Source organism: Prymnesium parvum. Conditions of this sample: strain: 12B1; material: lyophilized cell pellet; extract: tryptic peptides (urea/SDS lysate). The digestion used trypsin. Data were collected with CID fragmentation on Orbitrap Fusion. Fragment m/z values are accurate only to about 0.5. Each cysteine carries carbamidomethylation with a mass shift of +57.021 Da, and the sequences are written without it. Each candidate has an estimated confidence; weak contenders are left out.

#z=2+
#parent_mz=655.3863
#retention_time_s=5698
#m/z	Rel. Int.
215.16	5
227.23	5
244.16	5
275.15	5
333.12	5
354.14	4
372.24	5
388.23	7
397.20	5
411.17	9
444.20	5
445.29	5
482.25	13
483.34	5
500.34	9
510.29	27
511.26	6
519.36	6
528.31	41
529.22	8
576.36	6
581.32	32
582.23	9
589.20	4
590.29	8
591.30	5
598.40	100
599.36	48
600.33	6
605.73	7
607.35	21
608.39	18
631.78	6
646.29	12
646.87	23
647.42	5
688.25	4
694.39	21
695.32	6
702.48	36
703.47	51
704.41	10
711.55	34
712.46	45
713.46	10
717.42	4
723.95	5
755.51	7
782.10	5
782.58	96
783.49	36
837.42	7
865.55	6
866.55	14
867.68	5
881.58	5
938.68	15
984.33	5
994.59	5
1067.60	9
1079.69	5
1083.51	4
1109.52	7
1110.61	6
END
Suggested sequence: ELEGVAIPILQK - 99%
Modifications: none; Intensity explained: 58%; Backbone bonds with an ion: 8 of 11; Protein match: Uncharacterized protein (AB1Y20_001834, A0AB34K8Y4); Position in protein: 676-687; Species: Prymnesium parvum; Precursor neutral mass: 1308.758 Da; Residues whose order the peaks leave open: E1-L2, P8-I9, Q11-K12
Annotation: 598.40 [y5], 782.58 [y7], 712.46 [b7], 528.31 [b5], 783.49 [y7 13C], 711.55 [y6], 581.32 [b6-H2O], 510.29 [b5-H2O], 694.39 [b7-H2O], 938.68 [y9], 646.29 [prec-H2O²⁺], 713.46 [b7 13C], 1067.60 [y10], 411.17 [b4-H2O], 500.34 [a5], 582.23 [b6-H2O 13C], 529.22 [b5 13C], 388.23 [y3], 695.32 [b7-H2O 13C], 215.16 [a2], 275.15 [y2], 372.24 [b3], 881.58 [y8], 354.14 [b3-H2O]